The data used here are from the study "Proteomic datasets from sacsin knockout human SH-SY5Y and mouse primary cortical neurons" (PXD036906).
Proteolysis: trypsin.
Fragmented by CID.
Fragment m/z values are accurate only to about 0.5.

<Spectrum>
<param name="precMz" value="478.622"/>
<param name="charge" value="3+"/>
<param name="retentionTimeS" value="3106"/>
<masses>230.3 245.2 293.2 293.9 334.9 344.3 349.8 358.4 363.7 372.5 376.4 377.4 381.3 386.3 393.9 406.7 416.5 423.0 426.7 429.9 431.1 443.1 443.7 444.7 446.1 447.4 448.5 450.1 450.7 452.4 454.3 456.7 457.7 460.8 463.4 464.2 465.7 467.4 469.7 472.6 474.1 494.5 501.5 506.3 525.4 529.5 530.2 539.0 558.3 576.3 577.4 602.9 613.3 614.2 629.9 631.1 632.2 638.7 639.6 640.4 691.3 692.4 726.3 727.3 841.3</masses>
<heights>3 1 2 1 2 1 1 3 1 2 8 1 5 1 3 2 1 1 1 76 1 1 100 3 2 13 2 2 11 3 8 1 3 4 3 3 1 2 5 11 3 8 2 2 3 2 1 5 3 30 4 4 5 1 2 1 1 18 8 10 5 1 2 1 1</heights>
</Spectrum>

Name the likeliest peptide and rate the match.
- [TMT6plex]-RPFIDEAK[TMT6plex] (prob. 0.99)

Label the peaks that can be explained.
376.4  y1
377.4  y1 13C
429.9  b5 2+
447.4  y2
448.5  y2 13C
472.6  precursor-H2O 3+
494.5  b6 2+
558.3  y3-H2O
576.3  y3
577.4  y3 13C
691.3  y4
692.4  y4 13C

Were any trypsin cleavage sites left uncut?
No missed sites.

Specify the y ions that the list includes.
y1, y2, y3 and y4.

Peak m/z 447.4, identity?
The identity of the m/z 447.4 peak is y2: the last 2 residues (AK), charge 1+.